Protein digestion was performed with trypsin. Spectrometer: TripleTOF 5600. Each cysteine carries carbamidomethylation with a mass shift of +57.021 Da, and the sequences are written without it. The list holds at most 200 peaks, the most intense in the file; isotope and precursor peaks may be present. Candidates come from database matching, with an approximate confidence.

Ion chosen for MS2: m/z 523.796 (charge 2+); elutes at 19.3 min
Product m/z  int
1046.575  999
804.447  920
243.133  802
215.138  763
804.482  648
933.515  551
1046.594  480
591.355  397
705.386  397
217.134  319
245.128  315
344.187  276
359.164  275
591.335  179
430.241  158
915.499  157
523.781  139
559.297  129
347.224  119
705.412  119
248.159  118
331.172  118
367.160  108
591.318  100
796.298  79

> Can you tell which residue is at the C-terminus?
K, that is, lysine.

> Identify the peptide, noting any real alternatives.
IEVNPFVTK (confidence 99%)

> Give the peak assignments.
1046.575: p, 804.447: y7, 243.133: b2, 215.138: a2, 933.515: y8, 591.355: y5, 705.386: y6, 217.134: int. PF-CO, 245.128: int. PF, 344.187: y6-H2O 2+, 359.164: int. NPF, 915.499: y8-H2O, 347.224: y3, 248.159: y2

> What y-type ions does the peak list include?
y2, y3, y5, y6, y7 and y8.